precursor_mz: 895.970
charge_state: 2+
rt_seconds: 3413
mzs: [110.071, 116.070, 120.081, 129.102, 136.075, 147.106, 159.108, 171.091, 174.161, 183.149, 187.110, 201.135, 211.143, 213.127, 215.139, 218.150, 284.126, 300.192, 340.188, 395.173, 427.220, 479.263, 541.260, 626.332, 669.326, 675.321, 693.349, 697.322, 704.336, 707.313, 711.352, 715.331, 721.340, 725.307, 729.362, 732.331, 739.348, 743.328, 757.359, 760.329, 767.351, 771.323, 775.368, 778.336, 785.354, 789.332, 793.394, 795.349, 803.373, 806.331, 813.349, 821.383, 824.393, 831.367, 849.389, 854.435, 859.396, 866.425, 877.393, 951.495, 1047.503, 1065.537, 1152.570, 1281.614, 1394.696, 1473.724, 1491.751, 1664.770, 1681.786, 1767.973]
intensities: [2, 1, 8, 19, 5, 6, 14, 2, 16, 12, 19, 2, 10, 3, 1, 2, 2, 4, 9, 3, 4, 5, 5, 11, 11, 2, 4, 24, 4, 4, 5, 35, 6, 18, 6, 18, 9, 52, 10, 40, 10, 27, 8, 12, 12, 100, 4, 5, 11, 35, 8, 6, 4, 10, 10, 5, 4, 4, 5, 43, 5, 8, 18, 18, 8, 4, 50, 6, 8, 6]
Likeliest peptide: SVIPLESNPEVFGGFAK (99%)
Mods: none | Theoretical neutral mass: 1789.9251 Da | Backbone bonds with an ion: 11 of 16 | Measured neutral mass: 1789.925 Da | Residues whose order the peaks leave open: S1-V2, E10-V11, G13-F15, A16-K17
Explained peaks:
120.081 → F immonium
129.102 → y1-18
187.110 → b2
218.150 → y2
300.192 → b3
340.188 → internal PLE
427.220 → internal PLES
479.263 → y5
541.260 → internal PLESN
626.332 → y6
854.435 → y8
951.495 → y9
1065.537 → y10
1152.570 → y11
1281.614 → y12
1394.696 → y13
1491.751 → y14

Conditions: Digestion: trypsin.